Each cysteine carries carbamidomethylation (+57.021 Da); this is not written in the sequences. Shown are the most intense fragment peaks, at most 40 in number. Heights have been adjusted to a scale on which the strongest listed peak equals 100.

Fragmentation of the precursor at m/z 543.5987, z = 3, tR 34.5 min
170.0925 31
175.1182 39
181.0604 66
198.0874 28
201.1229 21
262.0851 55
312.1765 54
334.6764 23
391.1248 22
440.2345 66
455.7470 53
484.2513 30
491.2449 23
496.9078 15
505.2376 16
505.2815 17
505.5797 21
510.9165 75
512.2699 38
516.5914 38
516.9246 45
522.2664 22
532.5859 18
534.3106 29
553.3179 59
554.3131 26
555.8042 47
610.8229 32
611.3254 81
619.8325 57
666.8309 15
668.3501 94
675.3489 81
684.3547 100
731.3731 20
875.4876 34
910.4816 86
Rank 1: NM[+15.9949]EQTVK[+114.0429]DLQHR
Estimated confidence: confident, 99%
Alternative assignments: nothing close
Formula: C65H109N23O24S; Theoretical neutral mass: 1627.7737 Da; Precursor mass error: +0.4 ppm; Explained intensity: 67%; Bonds covered: 11 of 11; Neutral mass: 1627.774 Da; Residues the ladder does not order: none
Peak identities:
170.0925 31 n/a
175.1182 39 y1
181.0604 66 n/a
198.0874 28 b2-64
201.1229 21 int(TV)
262.0851 55 b2
312.1765 54 y2
334.6764 23 y5^2
391.1248 22 b3
440.2345 66 y3
455.7470 53 y6^2
484.2513 30 n/a
491.2449 23 n/a
496.9078 15 n/a
505.2376 16 n/a
505.2815 17 y7^2
505.5797 21 y11^3
510.9165 75 n/a
512.2699 38 n/a
516.5914 38 n/a
516.9246 45 n/a
522.2664 22 prec-64^3
532.5859 18 n/a
534.3106 29 n/a
553.3179 59 y4
554.3131 26 n/a
555.8042 47 y8^2
610.8229 32 y9-18^2
611.3254 81 y9-17^2
619.8325 57 y9^2
666.8309 15 n/a
668.3501 94 y5
675.3489 81 y10-18^2
684.3547 100 y10^2
731.3731 20 n/a
875.4876 34 n/a
910.4816 86 y6

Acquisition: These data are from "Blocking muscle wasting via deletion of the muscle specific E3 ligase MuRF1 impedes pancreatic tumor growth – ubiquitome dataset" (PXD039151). Biological source: Mus musculus. Sample conditions: material: tibialis anterior muscle (pooled); extract: diGly (K-ε-GG) ubiquitin remnant peptide enrichment. Protease used: trypsin. Data were collected with HCD fragmentation on Orbitrap Fusion Lumos.